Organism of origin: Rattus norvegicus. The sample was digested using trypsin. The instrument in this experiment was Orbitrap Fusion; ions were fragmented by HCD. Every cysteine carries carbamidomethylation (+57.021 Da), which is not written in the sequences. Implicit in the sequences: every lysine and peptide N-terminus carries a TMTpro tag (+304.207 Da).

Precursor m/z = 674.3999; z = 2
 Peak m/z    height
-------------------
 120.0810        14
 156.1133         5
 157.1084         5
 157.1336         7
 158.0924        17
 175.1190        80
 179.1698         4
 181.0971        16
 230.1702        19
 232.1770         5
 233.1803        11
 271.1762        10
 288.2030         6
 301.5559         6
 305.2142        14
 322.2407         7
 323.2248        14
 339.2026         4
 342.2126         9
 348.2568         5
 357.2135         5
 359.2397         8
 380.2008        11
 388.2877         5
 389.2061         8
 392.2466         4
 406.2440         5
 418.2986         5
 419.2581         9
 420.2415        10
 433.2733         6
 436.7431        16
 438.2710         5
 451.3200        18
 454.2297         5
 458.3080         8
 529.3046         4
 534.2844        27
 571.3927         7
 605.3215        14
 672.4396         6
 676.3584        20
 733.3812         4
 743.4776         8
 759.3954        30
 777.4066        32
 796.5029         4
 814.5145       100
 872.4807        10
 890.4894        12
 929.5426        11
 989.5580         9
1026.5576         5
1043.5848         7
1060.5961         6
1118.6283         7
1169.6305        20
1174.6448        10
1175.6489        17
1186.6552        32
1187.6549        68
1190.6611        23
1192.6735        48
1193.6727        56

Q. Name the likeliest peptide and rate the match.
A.
- NDAATIVALR [99%]

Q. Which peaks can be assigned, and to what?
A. y1 = 175.1190, y2 = 288.2030, y3 = 359.2397, y4 = 458.3080, y5 = 571.3927, y6 = 672.4396, y7 = 743.4776, y8 = 814.5145, y9 = 929.5426, b1 = 419.2581, b2 = 534.2844, b3 = 605.3215, b4 = 676.3584, b5 = 777.4066, b6 = 890.4894, b7 = 989.5580, b8 = 1060.5961, y1-H2O = 157.1084, y1-NH3 = 158.0924, y2-NH3 = 271.1762, y3-NH3 = 342.2126, y8-H2O = 796.5029, b5-H2O = 759.3954, b6-H2O = 872.4807, internal-AATI = 357.2135, whole tag = 305.2142

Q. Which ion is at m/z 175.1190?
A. Ion y1 is the peak at m/z 175.1190: the last residue (R), charge 1+.

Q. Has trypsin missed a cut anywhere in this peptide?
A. No site was missed.

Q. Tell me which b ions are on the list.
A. b1, b2, b3, b4, b5, b6, b7 and b8.

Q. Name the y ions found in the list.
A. y1, y2, y3, y4, y5, y6, y7, y8 and y9.